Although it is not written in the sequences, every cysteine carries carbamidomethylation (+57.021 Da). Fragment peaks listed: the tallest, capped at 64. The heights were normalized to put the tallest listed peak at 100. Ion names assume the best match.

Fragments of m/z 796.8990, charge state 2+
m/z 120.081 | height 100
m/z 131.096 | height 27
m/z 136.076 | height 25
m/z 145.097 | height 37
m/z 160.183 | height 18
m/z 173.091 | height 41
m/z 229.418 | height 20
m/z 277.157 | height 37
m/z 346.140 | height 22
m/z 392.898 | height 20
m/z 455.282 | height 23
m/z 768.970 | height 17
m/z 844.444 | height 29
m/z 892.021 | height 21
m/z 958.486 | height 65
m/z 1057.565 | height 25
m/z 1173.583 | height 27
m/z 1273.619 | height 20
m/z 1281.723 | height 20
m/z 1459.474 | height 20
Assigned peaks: F immonium 120.081, a2 145.097, b2 173.091, y7 844.444, y8 958.486, y9 1057.565, y11 1273.619
Possible identities:
- TAFTDVNANEILER | 90%
Formula: C68H109N19O25
Precursor mass error: -0.5 ppm
Matched intensity: 52%
Bond coverage: 5 of 13
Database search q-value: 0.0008
Protein's organism: Physcomitrium patens
Measured neutral mass: 1591.783 Da

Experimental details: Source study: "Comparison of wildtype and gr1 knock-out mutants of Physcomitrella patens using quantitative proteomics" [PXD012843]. The analysed material came from Physcomitrium patens. Sample details: material: protonema; treatment: low light; mixed genotypes: wild type background (plastid roGFP2 sensor line) and gr1 knockout. Cleavage enzyme: trypsin. Fragmentation was carried out by HCD, with Q Exactive as the instrument.